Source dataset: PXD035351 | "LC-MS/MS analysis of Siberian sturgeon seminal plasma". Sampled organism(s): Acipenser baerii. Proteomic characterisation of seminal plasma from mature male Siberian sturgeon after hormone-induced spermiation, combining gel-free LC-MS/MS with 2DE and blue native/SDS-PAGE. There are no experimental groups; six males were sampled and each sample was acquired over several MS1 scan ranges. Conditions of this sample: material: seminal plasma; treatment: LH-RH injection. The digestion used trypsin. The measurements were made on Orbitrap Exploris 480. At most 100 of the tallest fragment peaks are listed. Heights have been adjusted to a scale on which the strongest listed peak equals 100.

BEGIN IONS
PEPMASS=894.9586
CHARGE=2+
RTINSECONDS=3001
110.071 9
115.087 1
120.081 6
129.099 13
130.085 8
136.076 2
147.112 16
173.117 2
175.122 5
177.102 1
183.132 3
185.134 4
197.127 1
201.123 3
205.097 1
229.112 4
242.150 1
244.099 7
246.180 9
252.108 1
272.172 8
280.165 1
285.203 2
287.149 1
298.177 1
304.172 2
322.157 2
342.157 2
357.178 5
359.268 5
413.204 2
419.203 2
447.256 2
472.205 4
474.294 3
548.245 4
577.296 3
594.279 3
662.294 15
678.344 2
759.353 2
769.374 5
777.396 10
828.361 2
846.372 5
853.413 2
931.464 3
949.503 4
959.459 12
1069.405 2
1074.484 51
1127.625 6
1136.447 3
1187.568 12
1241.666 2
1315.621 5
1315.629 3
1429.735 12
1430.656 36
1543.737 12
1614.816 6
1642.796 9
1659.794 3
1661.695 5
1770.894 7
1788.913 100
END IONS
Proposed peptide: FRDENPSLDLQDLVK (about even); else FRDENPSLDIQDLVK (about even)
Leucine and isoleucine cannot be told apart here.
Observed mass: 1787.903 Da
Interpreted peaks for the leading candidate: Imm-F 120.081, y1-NH3 130.085, y1 147.112, internal SL 201.123, internal LQ 242.150, y2 246.180, internal PSL-H2O 280.165, b2-NH3 287.149, internal PSL 298.177, b2 304.172, internal DLQ 357.178, y3 359.268, internal PSLD 413.204, b3 419.203, internal DLQD 472.205, y4 474.294, b4 548.245, b10^2+ 594.279, b5 662.294, b6 759.353, b7-H2O 828.361, b7 846.372, a8 931.464, b8 959.459, b9 1074.484, y10 1127.625, b10 1187.568, y11 1241.666, b11 1315.629, b12 1430.656, b13 1543.737, a14 1614.816, b14 1642.796, parent 1788.913